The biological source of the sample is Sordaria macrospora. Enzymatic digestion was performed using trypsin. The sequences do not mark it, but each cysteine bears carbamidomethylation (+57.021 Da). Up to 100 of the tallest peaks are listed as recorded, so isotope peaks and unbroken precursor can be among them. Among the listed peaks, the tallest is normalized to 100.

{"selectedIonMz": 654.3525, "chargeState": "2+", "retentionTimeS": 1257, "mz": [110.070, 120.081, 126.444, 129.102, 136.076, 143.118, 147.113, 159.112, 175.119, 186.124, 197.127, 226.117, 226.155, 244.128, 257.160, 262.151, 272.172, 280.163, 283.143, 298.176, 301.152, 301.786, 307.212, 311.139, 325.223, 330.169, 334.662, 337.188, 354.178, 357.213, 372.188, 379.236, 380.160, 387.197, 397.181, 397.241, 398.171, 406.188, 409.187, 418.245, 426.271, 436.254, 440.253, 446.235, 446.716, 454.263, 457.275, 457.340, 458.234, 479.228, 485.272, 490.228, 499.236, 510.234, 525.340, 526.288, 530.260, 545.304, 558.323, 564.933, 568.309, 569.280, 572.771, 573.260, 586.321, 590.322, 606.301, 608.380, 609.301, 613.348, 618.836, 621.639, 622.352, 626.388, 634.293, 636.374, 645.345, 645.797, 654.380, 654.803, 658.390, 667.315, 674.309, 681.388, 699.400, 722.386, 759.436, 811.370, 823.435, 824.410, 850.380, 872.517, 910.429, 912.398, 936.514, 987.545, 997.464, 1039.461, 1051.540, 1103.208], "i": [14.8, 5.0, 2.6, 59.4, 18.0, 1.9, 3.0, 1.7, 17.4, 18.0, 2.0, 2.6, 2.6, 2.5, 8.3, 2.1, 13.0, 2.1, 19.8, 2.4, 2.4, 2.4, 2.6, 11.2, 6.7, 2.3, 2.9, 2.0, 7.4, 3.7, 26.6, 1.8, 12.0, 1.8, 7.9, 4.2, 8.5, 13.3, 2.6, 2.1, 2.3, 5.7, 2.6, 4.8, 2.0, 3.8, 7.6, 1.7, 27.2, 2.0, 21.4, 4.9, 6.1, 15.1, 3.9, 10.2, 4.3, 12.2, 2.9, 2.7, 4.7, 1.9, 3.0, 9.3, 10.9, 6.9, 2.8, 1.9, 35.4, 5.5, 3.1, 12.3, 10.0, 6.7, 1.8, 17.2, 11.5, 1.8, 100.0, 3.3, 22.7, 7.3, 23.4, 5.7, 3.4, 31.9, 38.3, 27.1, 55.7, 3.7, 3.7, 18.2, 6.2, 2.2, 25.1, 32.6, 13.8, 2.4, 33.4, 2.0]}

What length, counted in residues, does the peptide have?
The peptide has 12 residues.

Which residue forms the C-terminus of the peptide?
Arginine, symbol R.

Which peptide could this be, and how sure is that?
AGKDLTIVTM[+15.9949]SR - high, 99%

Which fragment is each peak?
y1	175.119
b3	257.160
y2	262.151
GKD internal	301.152
b4-H2O	354.178
KDL internal	357.213
b4	372.188
y3	409.187
y4-CH4SO	446.235
a5	457.275
b5	485.272
y4	510.234
y5-CH4SO	545.304
a6	558.323
b6-H2O	568.309
b6	586.321
y10++	590.322
y5	609.301
y11++	618.836
precursor-CH4SO++	622.352
precursor-H2O++	645.345
y6-CH4SO	658.390
b7-H2O	681.388
b7	699.400
y6	722.386
y7-CH4SO	759.436
y7	823.435
y8-CH4SO	872.517
y8	936.514
y9-CH4SO	987.545
y9	1051.540
Looks chimeric with: YFSVHTDAPDR/2 at m/z 654.30, with b2 311.139, y3 387.197, b3 398.171, y4 458.234, y5 573.260, y6 674.309, y7 811.370, y9 997.464